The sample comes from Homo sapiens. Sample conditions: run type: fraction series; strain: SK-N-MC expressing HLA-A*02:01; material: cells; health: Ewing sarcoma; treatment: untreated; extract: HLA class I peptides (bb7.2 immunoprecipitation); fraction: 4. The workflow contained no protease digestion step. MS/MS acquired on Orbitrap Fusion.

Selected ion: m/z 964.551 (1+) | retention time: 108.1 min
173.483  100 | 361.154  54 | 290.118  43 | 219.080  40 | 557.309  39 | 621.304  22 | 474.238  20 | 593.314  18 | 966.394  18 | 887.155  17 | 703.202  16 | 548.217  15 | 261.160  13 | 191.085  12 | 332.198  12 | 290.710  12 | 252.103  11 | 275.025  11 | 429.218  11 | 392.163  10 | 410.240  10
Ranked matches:
- M(ox)AAALFVLL - 98%
Explained intensity: 54%
Cleavages seen: 5 of 8
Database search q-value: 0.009
Observed mass: 963.544 Da
Residues the ladder does not order: M1-A2, V7-L9
Assigned peaks: a2 at 191.085, b2 at 219.080, b3 at 290.118, ALF internal at 332.198, b4 at 361.154, b5-CH4SO at 410.240, b5 at 474.238, b6-CH4SO at 557.309, a6 at 593.314, b6 at 621.304